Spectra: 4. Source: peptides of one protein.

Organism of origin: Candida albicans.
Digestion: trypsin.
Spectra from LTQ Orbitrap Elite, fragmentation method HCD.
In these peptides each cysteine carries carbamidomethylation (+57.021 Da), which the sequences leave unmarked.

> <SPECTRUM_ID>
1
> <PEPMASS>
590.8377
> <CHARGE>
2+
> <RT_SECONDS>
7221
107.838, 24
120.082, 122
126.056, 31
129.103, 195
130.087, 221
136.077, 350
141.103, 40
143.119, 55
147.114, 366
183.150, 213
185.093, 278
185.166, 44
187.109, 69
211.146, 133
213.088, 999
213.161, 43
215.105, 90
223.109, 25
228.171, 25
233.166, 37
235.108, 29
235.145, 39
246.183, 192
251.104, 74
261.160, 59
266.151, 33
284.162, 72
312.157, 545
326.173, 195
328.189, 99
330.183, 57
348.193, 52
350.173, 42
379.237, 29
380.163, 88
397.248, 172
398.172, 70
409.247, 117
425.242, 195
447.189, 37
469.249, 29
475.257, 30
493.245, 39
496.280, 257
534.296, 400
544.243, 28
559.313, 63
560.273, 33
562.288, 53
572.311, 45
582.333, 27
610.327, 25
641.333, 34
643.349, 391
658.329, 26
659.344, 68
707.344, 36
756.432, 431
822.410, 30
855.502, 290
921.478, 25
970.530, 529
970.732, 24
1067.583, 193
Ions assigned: 120.082 [immonium F] | 129.103 [y1-18] | 130.087 [y1-17] | 136.077 [immonium Y] | 147.114 [y1] | 183.150 [a2] | 185.093 [internal-PD-28] | 185.166 [internal-VL-28] | 187.109 [internal-DV-28] | 211.146 [b2] | 213.088 [internal-PD] | 213.161 [internal-VL] | 215.105 [internal-DV] | 223.109 [internal-SY-28] | 228.171 [y2-18] | 233.166 [internal-LF-28] | 235.108 [internal-FS] | 246.183 [y2] | 251.104 [internal-SY] | 261.160 [internal-LF] | 312.157 [internal-PDV] | 326.173 [b3] | 328.189 [internal-DVL] | 330.183 [internal-LFS-18] | 348.193 [internal-LFS] | 350.173 [internal-SYV] | 380.163 [internal-FSY-18] | 397.248 [a4] | 398.172 [internal-FSY] | 409.247 [y3] | 425.242 [b4] | 475.257 [internal-DVLF] | 496.280 [y4] | 534.296 [y9^2] | 572.311 [internal-PDVLF] | 643.349 [y5] | 659.344 [internal-PDVLFS] | 756.432 [y6] | 855.502 [y7] | 970.530 [y8] | 1067.583 [y9]
Proposed sequence: LPDVLFSYVK (99%)

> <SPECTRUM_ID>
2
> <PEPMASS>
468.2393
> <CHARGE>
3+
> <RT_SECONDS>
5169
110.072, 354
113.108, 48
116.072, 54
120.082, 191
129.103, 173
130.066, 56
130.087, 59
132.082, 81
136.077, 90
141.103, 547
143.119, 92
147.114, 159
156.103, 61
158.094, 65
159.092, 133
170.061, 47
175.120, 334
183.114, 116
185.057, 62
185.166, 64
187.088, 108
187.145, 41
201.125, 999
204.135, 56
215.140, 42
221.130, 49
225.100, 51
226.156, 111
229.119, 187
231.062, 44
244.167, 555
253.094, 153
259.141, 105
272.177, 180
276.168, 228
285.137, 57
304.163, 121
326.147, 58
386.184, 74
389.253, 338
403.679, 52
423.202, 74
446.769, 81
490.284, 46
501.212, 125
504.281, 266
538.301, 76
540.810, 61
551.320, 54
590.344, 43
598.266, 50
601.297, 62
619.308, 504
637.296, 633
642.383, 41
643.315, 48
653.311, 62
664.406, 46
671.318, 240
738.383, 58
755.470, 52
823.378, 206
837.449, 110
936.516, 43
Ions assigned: 110.072 [immonium H] | 120.082 [immonium F] | 158.094 [y1-17] | 175.120 [y1] | 221.130 [a2] | 259.141 [y2-17] | 276.168 [y2] | 386.184 [b3] | 389.253 [y3] | 423.202 [internal-HDLG] | 501.212 [b4] | 504.281 [y4] | 601.297 [y5-18] | 619.308 [y5] | 653.311 [b6-18] | 671.318 [b6]
Proposed sequence: TFHDLGIDDLTR (99%)

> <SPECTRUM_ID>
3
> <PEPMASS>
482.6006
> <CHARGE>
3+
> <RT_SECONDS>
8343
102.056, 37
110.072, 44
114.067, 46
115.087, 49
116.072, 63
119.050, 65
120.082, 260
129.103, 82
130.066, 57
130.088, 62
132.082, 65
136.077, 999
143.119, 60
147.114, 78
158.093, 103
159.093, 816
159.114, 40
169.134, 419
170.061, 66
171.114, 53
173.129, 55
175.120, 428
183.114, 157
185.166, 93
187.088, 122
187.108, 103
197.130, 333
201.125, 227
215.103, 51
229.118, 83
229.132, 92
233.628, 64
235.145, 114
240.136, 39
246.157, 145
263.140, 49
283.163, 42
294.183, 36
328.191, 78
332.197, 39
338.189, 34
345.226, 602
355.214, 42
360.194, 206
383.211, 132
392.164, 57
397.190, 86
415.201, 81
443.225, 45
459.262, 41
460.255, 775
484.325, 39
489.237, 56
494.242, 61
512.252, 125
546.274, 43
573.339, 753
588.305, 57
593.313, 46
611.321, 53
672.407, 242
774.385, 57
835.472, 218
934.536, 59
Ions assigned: 102.056 [a1] | 136.077 [immonium Y] | 143.119 [internal-VA-28] | 158.093 [y1-17] | 159.093 [immonium W] | 169.134 [internal-PV-28] | 171.114 [internal-VA] | 175.120 [y1] | 187.108 [internal-DV-28] | 197.130 [internal-PV] | 201.125 [a2] | 215.103 [internal-DV] | 229.118 [b2] | 229.132 [y2-17] | 235.145 [internal-VY-28] | 246.157 [y2] | 263.140 [internal-VY] | 328.191 [y6-17^2] | 345.226 [y3] | 360.194 [internal-PVY] | 383.211 [internal-VWP] | 397.190 [b3-18] | 415.201 [b3] | 443.225 [y4-17] | 459.262 [y8-17^2] | 460.255 [y4] | 494.242 [b4-18] | 512.252 [b4] | 546.274 [internal-WPVY] | 573.339 [y5] | 593.313 [b5-18] | 611.321 [b5] | 672.407 [y6] | 774.385 [b6] | 835.472 [y7] | 934.536 [y8]
Proposed sequence: EVWPVYVLDVAR (99%)

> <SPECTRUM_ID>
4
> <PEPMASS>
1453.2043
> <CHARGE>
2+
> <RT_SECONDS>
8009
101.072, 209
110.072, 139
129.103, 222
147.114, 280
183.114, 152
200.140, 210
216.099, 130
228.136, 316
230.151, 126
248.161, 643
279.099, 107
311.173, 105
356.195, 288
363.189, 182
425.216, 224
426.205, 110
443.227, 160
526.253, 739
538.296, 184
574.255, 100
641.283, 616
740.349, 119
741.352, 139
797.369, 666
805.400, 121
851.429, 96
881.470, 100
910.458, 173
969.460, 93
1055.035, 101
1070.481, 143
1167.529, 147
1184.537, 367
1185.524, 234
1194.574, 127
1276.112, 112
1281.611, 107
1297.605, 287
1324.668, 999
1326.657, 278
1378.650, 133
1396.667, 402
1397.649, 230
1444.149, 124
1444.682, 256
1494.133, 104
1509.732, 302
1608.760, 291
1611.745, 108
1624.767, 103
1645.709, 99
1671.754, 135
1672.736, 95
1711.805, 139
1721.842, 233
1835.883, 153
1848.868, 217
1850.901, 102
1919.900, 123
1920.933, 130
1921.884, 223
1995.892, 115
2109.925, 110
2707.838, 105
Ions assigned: 101.072 [immonium Q] | 110.072 [immonium H] | 129.103 [y1-18] | 147.114 [y1] | 200.140 [a2] | 216.099 [internal-QS] | 228.136 [b2] | 230.151 [y2-18] | 248.161 [y2] | 279.099 [internal-DY] | 356.195 [b3] | 363.189 [y3] | 425.216 [b4-18] | 426.205 [b4-17] | 443.227 [b4] | 526.253 [y4] | 538.296 [b5-18] | 641.283 [y5] | 740.349 [y6] | 797.369 [y7] | 910.458 [y8] | 969.460 [b9-17] | 1055.035 [b19^2] | 1070.481 [y9] | 1184.537 [y10] | 1194.574 [b11] | 1281.611 [b12] | 1297.605 [y11] | 1378.650 [b13-18] | 1396.667 [y12] | 1444.682 [precursor-17^2] | 1509.732 [b14] | 1608.760 [b15] | 1624.767 [y14] | 1711.805 [y15] | 1721.842 [b16] | 1835.883 [b17] | 1848.868 [y16] | 1919.900 [y17]
Proposed sequence: NLQSIEDSVAHSDIVINCIGVDYDTK (99%)

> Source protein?
NAD-dependent epimerase/dehydratase domain-containing protein (CAALFM_C301610WA, A0A1D8PJA6).

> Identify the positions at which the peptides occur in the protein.
NLQSIEDSVAHSDIVINCIGVDYDTK (110-135), EVWPVYVLDVAR (230-241), TFHDLGIDDLTR (336-347), LPDVLFSYVK (348-357).

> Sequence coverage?
16%, that is 60 of 386 residues.